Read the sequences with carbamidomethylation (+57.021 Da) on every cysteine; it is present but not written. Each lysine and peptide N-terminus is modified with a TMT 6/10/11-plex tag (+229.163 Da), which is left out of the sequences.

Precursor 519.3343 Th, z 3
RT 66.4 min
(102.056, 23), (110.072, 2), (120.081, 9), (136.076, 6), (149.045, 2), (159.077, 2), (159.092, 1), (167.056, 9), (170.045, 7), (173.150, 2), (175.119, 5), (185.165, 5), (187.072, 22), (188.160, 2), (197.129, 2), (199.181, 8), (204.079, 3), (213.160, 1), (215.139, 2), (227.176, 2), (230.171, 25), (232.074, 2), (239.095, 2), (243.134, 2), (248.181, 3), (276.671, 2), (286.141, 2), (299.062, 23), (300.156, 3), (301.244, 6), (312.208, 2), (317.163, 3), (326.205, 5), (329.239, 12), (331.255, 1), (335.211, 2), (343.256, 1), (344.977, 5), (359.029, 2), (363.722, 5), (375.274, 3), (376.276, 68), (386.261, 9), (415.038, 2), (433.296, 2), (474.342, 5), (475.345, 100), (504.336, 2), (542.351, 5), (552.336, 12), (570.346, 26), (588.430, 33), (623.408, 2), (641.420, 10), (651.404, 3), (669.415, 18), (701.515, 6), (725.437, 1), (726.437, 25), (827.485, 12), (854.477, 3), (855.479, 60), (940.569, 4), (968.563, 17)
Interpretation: VGPSVGELIVK - 99%
PTMs: only the fixed ones; Formula: C66[13C]8H128N14[15N]2O19; Bonds covered: 9 of 10; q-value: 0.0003; Residues the ladder does not order: P3-S4
Ions assigned:
ion	m/z
y2	475.345
y1	376.276
b7	855.479
y3	588.430
b4	570.346
intact tag	230.171
b6	726.437
Imm-E	102.056
int. GE	187.072
b5	669.415
b8	968.563
a7	827.485
b1	329.239
b4-H2O	552.336
a5	641.420
b2	386.261
int. LI-CO	199.181
y4	701.515
a1	301.244
a4	542.351
int. IV-CO	185.165
a8	940.569
int. GEL	300.156
b5-H2O	651.404
int. GE-CO	159.077
int. EL-CO	215.139
int. VGE	286.141
int. LI	227.176
int. EL	243.134
int. IV	213.160

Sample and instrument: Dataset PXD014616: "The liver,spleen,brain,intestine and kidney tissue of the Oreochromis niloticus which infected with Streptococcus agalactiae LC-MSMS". The sample originates from Oreochromis niloticus niloticus. Digestion: trypsin. The fragmentation method was HCD, and the measurements were made on Q Exactive.